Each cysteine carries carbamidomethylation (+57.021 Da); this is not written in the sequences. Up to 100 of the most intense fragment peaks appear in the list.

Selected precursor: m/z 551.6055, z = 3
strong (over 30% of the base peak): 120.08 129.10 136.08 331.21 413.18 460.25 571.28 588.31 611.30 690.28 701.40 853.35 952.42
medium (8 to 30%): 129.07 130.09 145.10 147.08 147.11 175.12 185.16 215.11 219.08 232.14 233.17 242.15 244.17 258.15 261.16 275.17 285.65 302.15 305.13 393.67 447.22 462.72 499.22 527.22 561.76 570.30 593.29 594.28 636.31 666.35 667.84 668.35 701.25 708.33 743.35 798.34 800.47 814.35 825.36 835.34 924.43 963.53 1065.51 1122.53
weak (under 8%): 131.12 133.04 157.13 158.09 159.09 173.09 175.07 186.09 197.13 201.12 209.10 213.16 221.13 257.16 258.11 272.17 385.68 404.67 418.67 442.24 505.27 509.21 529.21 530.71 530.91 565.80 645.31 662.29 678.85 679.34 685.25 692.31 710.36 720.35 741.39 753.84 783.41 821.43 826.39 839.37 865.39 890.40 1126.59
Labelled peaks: y1 +R = 175.12; y2 +G = 232.14; y3 +V = 331.21; y4 +E = 460.25; y5 +Q = 588.31; y6 +L = 701.40; y7 +V = 800.47; y8 +Y = 963.53; y9 +Y = 1126.59; b2 +SS = 175.07; b5 +NTH = 527.22; b6 +Y = 690.28; b7 +Y = 853.35; b8 +V = 952.42; b9 +L = 1065.51; y1-17 = 158.09; y2-17 = 215.11; y4-18 = 442.24; y5-18 = 570.30; y5-17 = 571.28; y5-18^2+ = 285.65; b5-18 = 509.21; b7-18 = 835.34; b7-17^2+ = 418.67; a2 = 147.08; a6 = 662.29; a8 = 924.43; int(VL-28) = 185.16; int(VL) = 213.16; int(LQ) = 242.15; immonium Y = 136.08
Interpretation: SSNTHYYVLQEVGR
Reliability: secure
Competing matches: nothing close
PTMs: none
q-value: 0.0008
Observed mass: 1651.795 Da

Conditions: Sample species: Dicentrarchus labrax. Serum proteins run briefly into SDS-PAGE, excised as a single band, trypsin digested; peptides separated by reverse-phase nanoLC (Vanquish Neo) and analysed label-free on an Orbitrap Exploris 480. Experimental condition: material: blood serum. Digestion of the proteins employed trypsin. MS used: Orbitrap Exploris 480.